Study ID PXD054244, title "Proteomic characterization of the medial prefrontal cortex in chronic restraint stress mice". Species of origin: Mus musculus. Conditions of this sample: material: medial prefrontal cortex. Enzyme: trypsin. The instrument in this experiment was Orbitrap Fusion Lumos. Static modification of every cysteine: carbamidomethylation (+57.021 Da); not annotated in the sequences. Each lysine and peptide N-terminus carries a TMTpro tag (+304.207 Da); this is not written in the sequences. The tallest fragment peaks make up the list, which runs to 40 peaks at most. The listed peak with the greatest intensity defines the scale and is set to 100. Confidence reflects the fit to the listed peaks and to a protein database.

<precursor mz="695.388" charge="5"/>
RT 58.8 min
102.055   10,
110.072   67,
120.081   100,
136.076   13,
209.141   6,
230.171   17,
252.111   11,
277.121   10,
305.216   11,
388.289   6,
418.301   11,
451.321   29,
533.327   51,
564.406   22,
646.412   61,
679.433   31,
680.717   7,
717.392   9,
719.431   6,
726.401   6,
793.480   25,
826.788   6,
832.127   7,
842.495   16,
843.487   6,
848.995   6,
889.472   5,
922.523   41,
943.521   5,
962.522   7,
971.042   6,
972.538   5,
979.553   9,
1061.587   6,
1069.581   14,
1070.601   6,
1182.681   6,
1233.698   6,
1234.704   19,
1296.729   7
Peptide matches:
1) LDIFEFLNHVEDGLKDHYDIK (secure, 99%)
Chemical formula: C142[13C]21H249N31[15N]6O45
Share of listed intensity explained: 86%
Bond coverage: 16 of 20
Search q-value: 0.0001
Species: Mus musculus
Precursor neutral mass: 3471.904 Da
Fragment annotation:
451.321  y1
564.406  y2
679.433  y3
842.495  y4
979.553  y5
848.995  y9++
971.042  y11++
680.717  y12+++
726.401  y13+++
418.301  b1
533.327  b2
646.412  b3
793.480  b4
922.523  b5
1069.581  b6
1182.681  b7
1296.729  b8
717.392  b9++
832.127  b16+++
962.522  y5-NH3
252.111  internal NH
277.121  internal FE
102.055  imm(E)
110.072  imm(H)
120.081  imm(F)
136.076  imm(Y)
305.216  intact tag